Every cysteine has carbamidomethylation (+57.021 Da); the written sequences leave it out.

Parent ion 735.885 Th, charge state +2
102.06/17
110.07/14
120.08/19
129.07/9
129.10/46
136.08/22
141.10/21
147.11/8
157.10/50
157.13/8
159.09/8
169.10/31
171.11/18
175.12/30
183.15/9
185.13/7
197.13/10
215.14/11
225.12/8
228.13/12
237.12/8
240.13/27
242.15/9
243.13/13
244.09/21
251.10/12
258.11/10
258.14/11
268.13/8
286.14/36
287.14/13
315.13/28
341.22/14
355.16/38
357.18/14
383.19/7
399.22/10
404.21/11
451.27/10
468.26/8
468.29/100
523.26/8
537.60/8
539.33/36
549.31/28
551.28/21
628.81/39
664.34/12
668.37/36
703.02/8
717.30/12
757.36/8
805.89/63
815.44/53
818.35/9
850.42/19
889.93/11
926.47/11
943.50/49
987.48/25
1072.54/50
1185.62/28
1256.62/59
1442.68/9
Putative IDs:
1. GVELEQFEAPPVR (firm, 99%)
Chemical formula: C66H103N17O21 | Calculated mass: 1469.7514 Da | Explained intensity: 51% | Bond coverage: 9 of 12 | Source protein: Putative transport protein Rv1101c (Rv1101c, P9WFM3) | Residues: 351-363 | Protein's organism: Mycobacterium tuberculosis | Precursor neutral mass: 1469.755 Da | Residues the ladder does not order: G1-V2, P10-V12
Assignments: 102.06 (imm. E), 120.08 (imm. F), 129.10 (a2), 141.10 (int(AP-CO)), 157.10 (b2), 169.10 (int(AP)), 175.12 (y1), 197.13 (int(PV)), 215.14 (int(EL-CO)), 225.12 (int(EL-H2O)), 243.13 (int(EL)), 258.11 (int(EQ)), 258.14 (a3), 268.13 (b3-H2O), 286.14 (b3), 399.22 (b4), 451.27 (y4-NH3), 468.29 (y4), 539.33 (y5), 668.37 (y6), 815.44 (y7), 926.47 (y8-NH3), 943.50 (y8), 1072.54 (y9), 1185.62 (y10)
Probable co-eluting peptide: IGADAPAPAADPTAHWDGAVFR/3 at m/z 736.02, with 171.11 (b2), 242.15 (b3), 357.18 (b4), 549.31 (y5), 664.34 (y6), 850.42 (y7), 987.48 (y8), 1256.62 (y11), 1442.68 (y13)

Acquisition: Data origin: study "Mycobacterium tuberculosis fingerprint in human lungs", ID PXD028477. Organisms in this study: Homo sapiens and Mycobacterium tuberculosis H37Rv. Recorded for this sample: material: exhaled breath condensate; extract: total protein, trypsin digest. Protease: trypsin. Acquired on Q Exactive HF-X.